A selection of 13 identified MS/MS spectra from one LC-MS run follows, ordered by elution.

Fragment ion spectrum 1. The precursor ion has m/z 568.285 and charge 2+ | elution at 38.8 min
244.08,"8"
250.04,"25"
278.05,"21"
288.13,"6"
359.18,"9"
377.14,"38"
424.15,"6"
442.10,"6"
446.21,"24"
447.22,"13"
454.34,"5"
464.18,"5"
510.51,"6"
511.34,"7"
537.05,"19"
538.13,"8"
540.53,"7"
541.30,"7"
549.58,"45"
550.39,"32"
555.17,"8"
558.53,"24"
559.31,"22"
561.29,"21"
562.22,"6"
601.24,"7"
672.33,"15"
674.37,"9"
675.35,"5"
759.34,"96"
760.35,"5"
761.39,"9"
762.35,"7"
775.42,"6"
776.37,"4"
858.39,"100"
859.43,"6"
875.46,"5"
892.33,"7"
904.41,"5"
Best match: NYVSAEDLPK - 99%
PTMs: none
Monoisotopic mass: 1134.5557 Da
Cleavages seen: 6 of 9
Explained peaks: y2 at 244.08, a2 at 250.04, b2 at 278.05, b3-H2O at 359.18, b3 at 377.14, b4-H2O at 446.21, b4 at 464.18, y9²⁺ at 511.34, y5 at 601.24, y6 at 672.33, y7 at 759.34, y7 13C at 760.35, b7-H2O at 761.39, y8 at 858.39, y8 13C at 859.43, b8-NH3 at 875.46, b8 at 892.33

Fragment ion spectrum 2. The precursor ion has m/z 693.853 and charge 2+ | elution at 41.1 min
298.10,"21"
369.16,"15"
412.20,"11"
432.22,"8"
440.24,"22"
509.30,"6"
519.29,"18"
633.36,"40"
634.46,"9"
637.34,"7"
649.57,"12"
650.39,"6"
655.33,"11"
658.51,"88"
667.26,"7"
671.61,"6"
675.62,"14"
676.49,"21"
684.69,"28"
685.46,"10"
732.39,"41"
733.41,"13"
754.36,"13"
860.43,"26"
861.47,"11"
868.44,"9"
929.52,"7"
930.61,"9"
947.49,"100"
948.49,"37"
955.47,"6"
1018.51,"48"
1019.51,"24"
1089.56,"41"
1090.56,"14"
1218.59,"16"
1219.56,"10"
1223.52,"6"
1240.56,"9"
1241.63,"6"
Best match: APEAASQVNSWVK - 99%
PTMs: none
Monoisotopic mass: 1385.6939 Da
Cleavages seen: 11 of 12
Explained peaks: b3 at 298.10, b4 at 369.16, a5 at 412.20, y3 at 432.22, b5 at 440.24, b6-H2O at 509.30, y4 at 519.29, y5 at 633.36, y5 13C at 634.46, b7-H2O at 637.34, b7 at 655.33, y12²⁺ at 658.51, parent-H2O²⁺ at 684.69, y6 at 732.39, y6 13C at 733.41, b8 at 754.36, y7 at 860.43, y7 13C at 861.47, b9 at 868.44, y8-H2O at 929.52, y8 at 947.49, y8 13C at 948.49, b10 at 955.47, y9 at 1018.51, y9 13C at 1019.51, y10 at 1089.56, y10 13C at 1090.56, y11 at 1218.59, y11 13C at 1219.56, b12-NH3 at 1223.52, b12 at 1240.56, b12 13C at 1241.63

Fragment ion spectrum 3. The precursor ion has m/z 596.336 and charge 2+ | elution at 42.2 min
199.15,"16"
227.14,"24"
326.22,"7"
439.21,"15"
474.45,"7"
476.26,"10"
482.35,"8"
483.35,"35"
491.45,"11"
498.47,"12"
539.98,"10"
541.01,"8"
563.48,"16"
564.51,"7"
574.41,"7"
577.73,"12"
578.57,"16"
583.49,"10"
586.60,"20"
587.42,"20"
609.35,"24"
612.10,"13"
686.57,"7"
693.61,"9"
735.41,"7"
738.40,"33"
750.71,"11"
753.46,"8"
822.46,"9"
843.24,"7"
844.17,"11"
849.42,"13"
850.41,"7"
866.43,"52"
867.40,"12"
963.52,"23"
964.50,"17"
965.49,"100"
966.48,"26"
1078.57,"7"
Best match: IIVQEGIYEK - 99%
PTMs: none
Monoisotopic mass: 1190.6547 Da
Cleavages seen: 6 of 9
Explained peaks: a2 at 199.15, b2 at 227.14, b3 at 326.22, y3 at 439.21, y8-H2O²⁺ at 474.45, y8²⁺ at 483.35, y9²⁺ at 539.98, b5 at 583.49, parent-H2O²⁺ at 587.42, y5 at 609.35, b7-H2O at 735.41, y6 at 738.40, b7 at 753.46, y7-NH3 at 849.42, y7-NH3 13C at 850.41, y7 at 866.43, y7 13C at 867.40, y8 at 965.49, y8 13C at 966.48, y9 at 1078.57

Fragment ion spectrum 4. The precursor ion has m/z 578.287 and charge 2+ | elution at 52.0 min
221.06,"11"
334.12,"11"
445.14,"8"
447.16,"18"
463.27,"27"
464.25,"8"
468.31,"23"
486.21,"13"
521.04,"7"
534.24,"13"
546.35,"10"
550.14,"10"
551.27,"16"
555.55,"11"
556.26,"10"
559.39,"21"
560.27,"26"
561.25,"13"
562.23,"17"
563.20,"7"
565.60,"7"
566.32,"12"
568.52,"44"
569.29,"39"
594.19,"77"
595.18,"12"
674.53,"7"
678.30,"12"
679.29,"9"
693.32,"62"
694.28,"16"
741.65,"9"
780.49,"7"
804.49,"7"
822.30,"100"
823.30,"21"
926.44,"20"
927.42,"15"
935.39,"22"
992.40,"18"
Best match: YGIEVFNEGK - 99%
PTMs: none
Monoisotopic mass: 1154.5608 Da
Cleavages seen: 6 of 9
Explained peaks: b2 at 221.06, b3 at 334.12, b4-H2O at 445.14, y4 at 447.16, b4 at 463.27, b4 13C at 464.25, y8²⁺ at 468.31, a5 at 534.24, b5 at 562.23, b5 13C at 563.20, y5 at 594.19, y5 13C at 595.18, y6 at 693.32, y6 13C at 694.28, y7-H2O at 804.49, y7 at 822.30, y8 at 935.39, y9 at 992.40

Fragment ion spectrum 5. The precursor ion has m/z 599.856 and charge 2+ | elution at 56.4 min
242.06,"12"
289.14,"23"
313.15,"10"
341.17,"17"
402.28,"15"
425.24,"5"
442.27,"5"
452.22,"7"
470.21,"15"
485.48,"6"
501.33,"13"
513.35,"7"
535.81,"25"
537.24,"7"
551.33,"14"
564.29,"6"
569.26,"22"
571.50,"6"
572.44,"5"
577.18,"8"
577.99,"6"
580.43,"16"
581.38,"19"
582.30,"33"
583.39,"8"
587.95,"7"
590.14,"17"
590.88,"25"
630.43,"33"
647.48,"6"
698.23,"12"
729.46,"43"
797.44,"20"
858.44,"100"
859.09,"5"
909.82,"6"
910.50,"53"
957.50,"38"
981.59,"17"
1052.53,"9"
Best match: GALVEVEVLAAK - 99%
PTMs: none
Monoisotopic mass: 1197.6969 Da
Cleavages seen: 11 of 11
Explained peaks: b3 at 242.06, y3 at 289.14, a4 at 313.15, b4 at 341.17, y4 at 402.28, a5 at 442.27, b5-H2O at 452.22, b5 at 470.21, y5 at 501.33, y10²⁺ at 535.81, b6-H2O at 551.33, b6 at 569.26, y11²⁺ at 571.50, parent-H2O²⁺ at 590.88, y6 at 630.43, b7 at 698.23, y7 at 729.46, b8 at 797.44, y8 at 858.44, b9 at 910.50, y9 at 957.50, b10 at 981.59, b11 at 1052.53

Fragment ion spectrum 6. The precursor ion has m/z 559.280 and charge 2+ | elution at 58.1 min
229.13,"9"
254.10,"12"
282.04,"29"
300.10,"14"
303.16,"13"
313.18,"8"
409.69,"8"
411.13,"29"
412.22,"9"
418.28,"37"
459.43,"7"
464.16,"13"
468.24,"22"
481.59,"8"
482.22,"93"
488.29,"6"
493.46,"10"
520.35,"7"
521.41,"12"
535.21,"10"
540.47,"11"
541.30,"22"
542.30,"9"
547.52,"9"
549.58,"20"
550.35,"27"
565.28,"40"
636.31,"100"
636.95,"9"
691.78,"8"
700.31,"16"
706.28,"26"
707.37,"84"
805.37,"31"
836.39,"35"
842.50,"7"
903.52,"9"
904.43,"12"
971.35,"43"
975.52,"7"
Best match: [Gln->pyro-Glu]-QAVEAAFDGVK - 99%
PTMs: cyclisation to pyroglutamate on the N-terminus
Monoisotopic mass: 1116.5451 Da
Cleavages seen: 8 of 10
Explained peaks: y2-NH3 at 229.13, a3 at 254.10, b3 at 282.04, y3 at 303.16, y8-H2O²⁺ at 409.69, b4 at 411.13, b4 13C at 412.22, y4 at 418.28, y9-H2O²⁺ at 459.43, b5-H2O at 464.16, y9²⁺ at 468.24, b5 at 482.22, b6-H2O at 535.21, parent-H2O²⁺ at 550.35, y5 at 565.28, y6 at 636.31, b7 at 700.31, y7 at 707.37, y8 at 836.39, b10 at 971.35

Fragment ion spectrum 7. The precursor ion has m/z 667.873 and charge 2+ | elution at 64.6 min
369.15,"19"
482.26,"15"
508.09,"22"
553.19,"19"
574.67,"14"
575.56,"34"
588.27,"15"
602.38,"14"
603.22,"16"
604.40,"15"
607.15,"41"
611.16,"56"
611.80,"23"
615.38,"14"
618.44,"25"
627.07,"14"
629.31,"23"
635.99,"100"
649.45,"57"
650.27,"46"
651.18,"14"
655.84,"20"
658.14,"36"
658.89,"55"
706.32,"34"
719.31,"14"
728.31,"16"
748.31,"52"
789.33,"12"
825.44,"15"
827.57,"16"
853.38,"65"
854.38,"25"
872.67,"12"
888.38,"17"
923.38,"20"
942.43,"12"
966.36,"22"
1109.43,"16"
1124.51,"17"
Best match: LPSALFVVDVM[Oxidation]K - 99%
PTMs: oxidation on M11
Monoisotopic mass: 1333.7316 Da
Cleavages seen: 8 of 11
Explained peaks: b4 at 369.15, b5 at 482.26, y4 at 508.09, y11-H2O²⁺ at 602.38, y5 at 607.15, y11²⁺ at 611.16, b6 at 629.31, parent-H2O²⁺ at 658.89, y6 at 706.32, b7 at 728.31, b8 at 827.57, y7 at 853.38, y7 13C at 854.38, b9 at 942.43, y8 at 966.36, y10 at 1124.51

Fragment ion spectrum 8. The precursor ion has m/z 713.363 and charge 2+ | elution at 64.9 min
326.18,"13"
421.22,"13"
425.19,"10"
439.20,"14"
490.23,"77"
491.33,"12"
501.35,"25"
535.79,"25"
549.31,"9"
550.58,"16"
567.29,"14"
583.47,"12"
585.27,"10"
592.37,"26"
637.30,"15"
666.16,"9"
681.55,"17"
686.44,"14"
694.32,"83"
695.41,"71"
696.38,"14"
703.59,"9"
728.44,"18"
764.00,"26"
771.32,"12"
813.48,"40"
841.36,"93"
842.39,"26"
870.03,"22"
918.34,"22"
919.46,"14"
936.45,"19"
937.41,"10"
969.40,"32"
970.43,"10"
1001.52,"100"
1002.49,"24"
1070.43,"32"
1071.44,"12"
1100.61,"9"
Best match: ELLTQFGM[Oxidation]PFAR - 99%
PTMs: oxidation on M8
Monoisotopic mass: 1424.7122 Da
Cleavages seen: 7 of 11
Explained peaks: y7²⁺ at 421.22, b4-H2O at 439.20, y4 at 490.23, y4 13C at 491.33, y9²⁺ at 535.79, b5-H2O at 567.29, b5 at 585.27, y10²⁺ at 592.37, y5 at 637.30, y6 at 694.32, b7-H2O at 771.32, y7 at 841.36, y7 13C at 842.39, b8-H2O at 918.34, b8-H2O 13C at 919.46, b8 at 936.45, b8 13C at 937.41, y8 at 969.40, y8 13C at 970.43, y9 at 1070.43, y9 13C at 1071.44

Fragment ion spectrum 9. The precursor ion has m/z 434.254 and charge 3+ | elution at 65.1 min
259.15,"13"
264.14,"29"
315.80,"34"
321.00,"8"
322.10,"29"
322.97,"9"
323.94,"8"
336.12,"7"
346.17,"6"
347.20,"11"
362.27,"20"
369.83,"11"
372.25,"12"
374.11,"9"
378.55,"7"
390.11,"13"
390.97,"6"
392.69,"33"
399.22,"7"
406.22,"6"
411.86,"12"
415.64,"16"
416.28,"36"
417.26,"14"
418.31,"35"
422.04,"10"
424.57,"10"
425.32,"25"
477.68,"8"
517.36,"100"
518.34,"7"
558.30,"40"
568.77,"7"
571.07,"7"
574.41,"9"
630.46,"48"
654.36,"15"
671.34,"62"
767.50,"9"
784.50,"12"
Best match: TGNIGDIIVATVK - 90%
PTMs: none
Monoisotopic mass: 1299.7398 Da
Cleavages seen: 5 of 12
Explained peaks: y6²⁺ at 315.80, b7²⁺ at 336.12, y3 at 347.20, y7²⁺ at 372.25, b8²⁺ at 392.69, y4 at 418.31, b5-H2O at 425.32, y5 at 517.36, y5 13C at 518.34, b6 at 558.30, b12-H2O²⁺ at 568.77, y6 at 630.46, b7-NH3 at 654.36, b7 at 671.34, b8 at 784.50

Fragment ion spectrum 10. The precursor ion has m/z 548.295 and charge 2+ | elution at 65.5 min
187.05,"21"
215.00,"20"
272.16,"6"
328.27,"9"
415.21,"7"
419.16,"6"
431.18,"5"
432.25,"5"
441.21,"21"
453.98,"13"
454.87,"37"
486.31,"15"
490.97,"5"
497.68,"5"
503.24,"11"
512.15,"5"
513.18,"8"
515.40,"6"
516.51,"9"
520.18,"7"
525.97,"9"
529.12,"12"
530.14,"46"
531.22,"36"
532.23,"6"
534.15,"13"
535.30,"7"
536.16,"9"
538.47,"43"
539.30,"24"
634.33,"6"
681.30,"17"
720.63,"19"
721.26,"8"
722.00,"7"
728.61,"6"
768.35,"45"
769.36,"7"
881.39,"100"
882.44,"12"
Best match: TIISFDFPR - 99%
PTMs: none
Monoisotopic mass: 1094.5760 Da
Cleavages seen: 7 of 8
Explained peaks: a2 at 187.05, b2 at 215.00, y2 at 272.16, b3 at 328.27, b4 at 415.21, y3 at 419.16, y7-H2O²⁺ at 432.25, y7²⁺ at 441.21, y8²⁺ at 497.68, y4 at 534.15, y5 at 681.30, y6 at 768.35, y6 13C at 769.36, y7 at 881.39, y7 13C at 882.44

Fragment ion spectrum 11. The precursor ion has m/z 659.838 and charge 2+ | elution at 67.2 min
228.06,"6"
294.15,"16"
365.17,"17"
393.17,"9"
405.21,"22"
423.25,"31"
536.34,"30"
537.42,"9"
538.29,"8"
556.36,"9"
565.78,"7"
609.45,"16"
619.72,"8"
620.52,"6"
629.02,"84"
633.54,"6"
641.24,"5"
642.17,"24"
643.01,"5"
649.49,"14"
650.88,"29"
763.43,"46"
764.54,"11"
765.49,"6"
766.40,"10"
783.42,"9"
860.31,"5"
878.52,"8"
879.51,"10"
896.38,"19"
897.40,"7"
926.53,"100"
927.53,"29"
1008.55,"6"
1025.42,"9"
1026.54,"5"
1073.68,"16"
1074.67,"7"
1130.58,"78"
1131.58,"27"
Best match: TSGFYNLIEFK - 99%
PTMs: none
Monoisotopic mass: 1317.6605 Da
Cleavages seen: 9 of 10
Explained peaks: b3-H2O at 228.06, y2 at 294.15, a4 at 365.17, b4 at 393.17, y3-H2O at 405.21, y3 at 423.25, y4 at 536.34, b5 at 556.36, y9²⁺ at 565.78, y10²⁺ at 609.45, y5 at 649.49, parent-H2O²⁺ at 650.88, y6 at 763.43, y6 13C at 764.54, b7-NH3 at 766.40, b7 at 783.42, b8-H2O at 878.52, b8-NH3 at 879.51, b8 at 896.38, b8 13C at 897.40, y7 at 926.53, y7 13C at 927.53, b9-NH3 at 1008.55, b9 at 1025.42, b9 13C at 1026.54, y8 at 1073.68, y8 13C at 1074.67, y9 at 1130.58, y9 13C at 1131.58

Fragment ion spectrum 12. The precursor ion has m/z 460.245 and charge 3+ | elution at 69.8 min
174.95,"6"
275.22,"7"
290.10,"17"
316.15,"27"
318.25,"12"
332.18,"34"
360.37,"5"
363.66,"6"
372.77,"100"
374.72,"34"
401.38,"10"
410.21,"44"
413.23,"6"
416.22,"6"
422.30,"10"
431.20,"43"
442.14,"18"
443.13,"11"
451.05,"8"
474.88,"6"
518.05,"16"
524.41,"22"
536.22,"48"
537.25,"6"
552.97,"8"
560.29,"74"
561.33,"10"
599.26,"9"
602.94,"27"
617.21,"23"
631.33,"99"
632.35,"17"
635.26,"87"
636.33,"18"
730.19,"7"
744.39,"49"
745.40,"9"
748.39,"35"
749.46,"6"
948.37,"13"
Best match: SSFDVVLAEVGGAK - 99%
PTMs: none
Monoisotopic mass: 1377.7140 Da
Cleavages seen: 8 of 13
Explained peaks: b2 at 174.95, y3 at 275.22, y7²⁺ at 316.15, b6²⁺ at 318.25, y4 at 332.18, y8-H2O²⁺ at 363.66, y8²⁺ at 372.77, b7²⁺ at 374.72, b8-H2O²⁺ at 401.38, b8²⁺ at 410.21, y9²⁺ at 422.30, y5 at 431.20, b9²⁺ at 474.88, b10²⁺ at 524.41, b5 at 536.22, b5 13C at 537.25, b11²⁺ at 552.97, y6 at 560.29, y6 13C at 561.33, y12²⁺ at 602.94, b6-H2O or b13²⁺ at 617.21, y7 at 631.33, y7 13C at 632.35, b6 at 635.26, b6 13C at 636.33, y8 at 744.39, y8 13C at 745.40, b7 at 748.39, b7 13C at 749.46, b9 at 948.37

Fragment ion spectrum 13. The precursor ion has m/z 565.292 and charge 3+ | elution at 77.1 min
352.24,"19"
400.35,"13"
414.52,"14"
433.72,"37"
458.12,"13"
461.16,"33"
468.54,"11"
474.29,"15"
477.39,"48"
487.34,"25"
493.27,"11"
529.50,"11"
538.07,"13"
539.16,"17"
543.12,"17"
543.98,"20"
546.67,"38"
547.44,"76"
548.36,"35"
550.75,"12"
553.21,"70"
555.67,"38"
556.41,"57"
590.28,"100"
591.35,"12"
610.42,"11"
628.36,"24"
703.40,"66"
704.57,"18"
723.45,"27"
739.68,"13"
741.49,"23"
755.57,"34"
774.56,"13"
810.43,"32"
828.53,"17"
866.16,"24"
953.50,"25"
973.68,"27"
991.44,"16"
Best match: IATVGDAISYIEENAK - 99%
PTMs: none
Monoisotopic mass: 1692.8570 Da
Cleavages seen: 8 of 15
Explained peaks: y6²⁺ at 352.24, y7²⁺ at 433.72, y4 at 461.16, y8²⁺ at 477.39, b10-H2O²⁺ at 487.34, b11-H2O²⁺ at 543.98, b11²⁺ at 553.21, y5 at 590.28, y5 13C at 591.35, b7-H2O at 610.42, b7 at 628.36, y6 at 703.40, y6 13C at 704.57, b8-H2O at 723.45, b8 at 741.49, y14²⁺ at 755.57, b15²⁺ at 774.56, b9-H2O at 810.43, b9 at 828.53, y8 at 953.50, b10 at 991.44

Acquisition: The proteins were cleaved with trypsin. The instrument was LTQ Orbitrap Velos, and the fragmentation method was CID. Fragment tolerance: 0.5 m/z.